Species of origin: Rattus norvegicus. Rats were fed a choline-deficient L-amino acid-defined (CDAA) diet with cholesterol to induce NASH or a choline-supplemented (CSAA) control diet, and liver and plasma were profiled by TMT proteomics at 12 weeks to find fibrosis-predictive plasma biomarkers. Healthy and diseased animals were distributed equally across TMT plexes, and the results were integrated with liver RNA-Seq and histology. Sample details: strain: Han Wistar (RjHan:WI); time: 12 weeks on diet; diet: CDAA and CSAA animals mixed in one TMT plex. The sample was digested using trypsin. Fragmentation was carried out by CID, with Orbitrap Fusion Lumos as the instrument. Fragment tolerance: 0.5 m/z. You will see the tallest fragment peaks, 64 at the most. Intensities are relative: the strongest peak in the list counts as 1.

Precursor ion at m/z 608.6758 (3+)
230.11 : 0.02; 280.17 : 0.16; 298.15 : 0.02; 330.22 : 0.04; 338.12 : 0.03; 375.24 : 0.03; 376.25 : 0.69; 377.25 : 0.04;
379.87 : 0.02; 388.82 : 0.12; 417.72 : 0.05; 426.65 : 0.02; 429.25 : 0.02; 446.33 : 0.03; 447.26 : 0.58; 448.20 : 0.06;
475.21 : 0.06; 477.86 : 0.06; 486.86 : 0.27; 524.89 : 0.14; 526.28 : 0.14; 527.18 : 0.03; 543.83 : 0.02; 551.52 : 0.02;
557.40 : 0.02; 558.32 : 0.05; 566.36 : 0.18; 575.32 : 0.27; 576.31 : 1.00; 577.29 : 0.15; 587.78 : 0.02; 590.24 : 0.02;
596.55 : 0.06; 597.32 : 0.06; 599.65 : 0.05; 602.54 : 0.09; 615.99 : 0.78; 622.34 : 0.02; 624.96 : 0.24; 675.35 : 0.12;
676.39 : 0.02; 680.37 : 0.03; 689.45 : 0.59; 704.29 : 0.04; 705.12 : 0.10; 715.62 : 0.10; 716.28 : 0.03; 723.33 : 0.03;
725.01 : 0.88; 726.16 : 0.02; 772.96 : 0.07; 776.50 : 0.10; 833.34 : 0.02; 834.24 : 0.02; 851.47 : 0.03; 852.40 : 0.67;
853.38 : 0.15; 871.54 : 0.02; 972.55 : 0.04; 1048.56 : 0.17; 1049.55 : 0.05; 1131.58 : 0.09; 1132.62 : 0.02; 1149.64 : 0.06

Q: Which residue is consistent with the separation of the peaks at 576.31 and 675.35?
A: Spacing 99.04 -> valine (V), residue mass 99.07.

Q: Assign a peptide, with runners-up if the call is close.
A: [TMT6plex]-SGFTTEPVTVEAK[TMT6plex]
Estimated confidence: high, 99%
Also possible: n/a

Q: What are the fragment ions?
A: 376.25: y1; 377.25: y1 isotope; 388.82: y5^2; 417.72: b6-18^2; 426.65: b6^2; 429.25: y2-18; 447.26: y2; 448.20: y2 isotope; 475.21: b7^2; 486.86: y7^2; 524.89: b8^2; 551.52: y8^2; 558.32: y3-18; 566.36: b9-18^2; 575.32: b9^2; 576.31: y3; 577.29: y3 isotope; 615.99: b10-18^2; 622.34: b4; 624.96: b10^2; 675.35: y4; 676.39: y4 isotope; 680.37: b11-18^2; 689.45: b11^2; 723.33: b5; 725.01: b12^2; 776.50: y5; 852.40: b6; 853.38: b6 isotope; 972.55: y7; 1048.56: b8; 1049.55: b8 isotope; 1131.58: b9-18; 1132.62: b9-18 isotope; 1149.64: b9